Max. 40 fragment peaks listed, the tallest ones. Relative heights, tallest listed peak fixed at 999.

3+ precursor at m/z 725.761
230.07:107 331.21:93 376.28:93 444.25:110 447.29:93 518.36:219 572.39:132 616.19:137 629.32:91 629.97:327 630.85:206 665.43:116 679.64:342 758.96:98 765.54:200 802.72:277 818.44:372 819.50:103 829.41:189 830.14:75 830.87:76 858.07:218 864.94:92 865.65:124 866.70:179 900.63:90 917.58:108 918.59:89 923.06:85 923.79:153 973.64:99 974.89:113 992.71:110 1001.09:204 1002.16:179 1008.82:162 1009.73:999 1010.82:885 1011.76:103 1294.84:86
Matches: {"[TMT6plex]-TLQSGANK[TMT6plex]VGNEAAK[TMT6plex]": 0.99}
Chemical formula: C85[13C]12H166N23[15N]3O29
Calculated mass: 2174.2628 Da
Matched intensity: 40%
Backbone bonds with an ion: 9 of 14
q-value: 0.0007
Protein's organism: Pelagomonas calceolata
Measured neutral mass: 2174.261 Da
Order not fixed by the main ion series: G5-K8, G10-E12
Ions assigned:
y6: 818.44
b9^2: 679.64
b8^2: 629.97
y12^2: 802.72
y3: 518.36
b12^2: 829.41
y13^2: 866.70
b3: 572.39
b2: 444.25
y7: 917.58
y6 isotope: 819.50
y11^2: 758.96
y1: 376.28
y2: 447.29
b1: 331.21
b13^2: 864.94
b14^2: 900.63
y14^2: 923.06

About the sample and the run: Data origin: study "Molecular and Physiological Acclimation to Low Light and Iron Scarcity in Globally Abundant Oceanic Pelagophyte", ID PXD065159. The sample comes from Pelagomonas calceolata. Experimental condition: strain: CCMP1756; material: cells; medium: Aquil synthetic seawater; mixed conditions: iron replete, deplete and resupply at high and low light, day and night, plus pooled reference; fraction: 3. The enzyme used for digestion was trypsin. Instrument: LTQ Orbitrap Velos (fragmentation by CID). MS2 resolution: low (0.5 m/z tolerance).